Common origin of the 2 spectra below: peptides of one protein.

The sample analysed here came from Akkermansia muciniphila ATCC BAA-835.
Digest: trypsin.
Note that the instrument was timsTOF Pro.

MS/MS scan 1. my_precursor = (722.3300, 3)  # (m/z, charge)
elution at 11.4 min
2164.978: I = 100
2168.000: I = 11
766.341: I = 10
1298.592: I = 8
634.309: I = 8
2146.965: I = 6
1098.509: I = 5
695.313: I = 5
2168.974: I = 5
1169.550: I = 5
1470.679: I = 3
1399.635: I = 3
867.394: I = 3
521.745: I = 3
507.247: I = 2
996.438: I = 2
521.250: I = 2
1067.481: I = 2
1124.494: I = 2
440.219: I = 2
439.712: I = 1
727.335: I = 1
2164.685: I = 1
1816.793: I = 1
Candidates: {"DRPHQPFYGAETASC(+57.02)VSSR": "99%"}
Explained peaks:
* 439.712 = b7++
* 521.250 = b8++
* 634.309 = b5+
* 695.313 = y6+
* 727.335 = b13-NH3++
* 766.341 = y7+
* 867.394 = y8+
* 996.438 = y9+
* 1067.481 = y10+
* 1098.509 = b9+
* 1124.494 = y11+
* 1169.550 = b10+
* 1298.592 = b11+
* 1399.635 = b12+
* 1470.679 = b13+
* 1816.793 = b16+
* 2164.978 = p+

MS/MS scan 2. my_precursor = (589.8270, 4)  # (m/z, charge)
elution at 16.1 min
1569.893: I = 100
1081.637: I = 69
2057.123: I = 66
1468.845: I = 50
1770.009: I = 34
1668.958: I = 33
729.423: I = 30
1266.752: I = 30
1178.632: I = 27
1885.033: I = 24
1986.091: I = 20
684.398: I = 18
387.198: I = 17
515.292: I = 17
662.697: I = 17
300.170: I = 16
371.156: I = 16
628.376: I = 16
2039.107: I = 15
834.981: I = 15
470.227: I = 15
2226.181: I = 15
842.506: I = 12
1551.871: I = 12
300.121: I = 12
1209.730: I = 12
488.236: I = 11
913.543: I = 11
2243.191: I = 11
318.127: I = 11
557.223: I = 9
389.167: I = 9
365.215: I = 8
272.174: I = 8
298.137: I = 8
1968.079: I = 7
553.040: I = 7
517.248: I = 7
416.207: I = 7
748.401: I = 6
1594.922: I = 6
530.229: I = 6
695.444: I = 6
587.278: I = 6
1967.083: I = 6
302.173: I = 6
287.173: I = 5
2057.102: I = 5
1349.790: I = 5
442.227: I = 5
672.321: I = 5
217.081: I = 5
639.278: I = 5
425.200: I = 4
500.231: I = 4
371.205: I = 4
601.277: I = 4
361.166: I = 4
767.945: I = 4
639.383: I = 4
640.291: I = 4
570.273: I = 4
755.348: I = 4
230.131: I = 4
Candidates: {"IWATDTVTTTGKPAALTLKPDR": "99%"}
Explained peaks:
* 217.081 = int. TD
* 272.174 = a2+
* 287.173 = int. TGK
* 300.121 = int. TDT-H2O
* 300.170 = b2+
* 318.127 = int. TDT
* 365.215 = y6++
* 371.205 = b3+
* 387.198 = y3+
* 389.167 = int. ATDT
* 515.292 = y4+
* 587.278 = b5+
* 628.376 = y5+
* 662.697 = y19+++
* 684.398 = y13++
* 729.423 = y6+
* 748.401 = y21+++
* 834.981 = y16++
* 842.506 = y7+
* 913.543 = y8+
* 1081.637 = y10+
* 1209.730 = y11+
* 1266.752 = y12+
* 1349.790 = y13-H2O+
* 1468.845 = y14+
* 1551.871 = y15-H2O+
* 1569.893 = y15+
* 1668.958 = y16+
* 1770.009 = y17+
* 1885.033 = y18+
* 1968.079 = y19-H2O+
* 1986.091 = y19+
* 2039.107 = y20-H2O+
* 2057.123 = y20+
* 2226.181 = y21-NH3+
* 2243.191 = y21+

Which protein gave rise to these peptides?
Glycoside hydrolase family 2 sugar binding (Amuc_0290, B2UMS6).

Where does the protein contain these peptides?
DRPHQPFYGAETASCVSSR (638-656), IWATDTVTTTGKPAALTLKPDR (858-879).

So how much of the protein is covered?
Sequence coverage is 4% (41 of 986 residues).